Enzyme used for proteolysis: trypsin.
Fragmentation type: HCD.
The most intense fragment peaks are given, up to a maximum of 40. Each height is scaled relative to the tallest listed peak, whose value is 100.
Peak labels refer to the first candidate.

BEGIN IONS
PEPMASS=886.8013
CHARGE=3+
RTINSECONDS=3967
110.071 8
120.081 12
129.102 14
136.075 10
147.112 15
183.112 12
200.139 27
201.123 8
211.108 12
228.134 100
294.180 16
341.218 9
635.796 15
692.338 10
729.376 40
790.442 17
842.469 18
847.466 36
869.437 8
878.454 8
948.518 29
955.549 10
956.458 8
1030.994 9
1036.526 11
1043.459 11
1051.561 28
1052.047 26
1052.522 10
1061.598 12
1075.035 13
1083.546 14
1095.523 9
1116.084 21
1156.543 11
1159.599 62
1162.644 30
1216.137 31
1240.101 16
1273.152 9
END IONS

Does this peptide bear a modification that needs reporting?
Yes - carbamidomethylation on C8.

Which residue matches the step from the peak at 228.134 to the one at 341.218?
gap=113.084; residue=leucine or isoleucine (L/I); residue mass=113.084

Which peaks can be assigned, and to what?
147.112 → y1
294.180 → y2
790.442 → y7
847.466 → y8
948.518 → y9
1061.598 → y10
1162.644 → y11
1051.561 → y19^2
1116.084 → y20^2
1159.599 → y21^2
1216.137 → y22^2
1273.152 → y23^2
228.134 → b2
341.218 → b3
635.796 → b11^2
692.338 → b12^2
129.102 → y1-18
211.108 → b2-17
200.139 → a2
183.112 → int. IS-18
201.123 → int. IS
120.081 → immonium F

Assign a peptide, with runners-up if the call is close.
INISEGNC[Carbamidomethyl]PERIITLTGPTNAIFK [99%]

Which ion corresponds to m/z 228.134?
The peak at m/z 228.134 belongs to b2, i.e. the first 2 residues (IN), charge 1+.

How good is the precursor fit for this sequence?
Theory gives m/z 886.8022; the error is then -1.0 ppm.

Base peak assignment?
The ion at m/z 228.134 is b2, corresponding to the first 2 residues (IN), charge 1+.

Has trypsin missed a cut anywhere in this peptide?
1 skipped, after R11.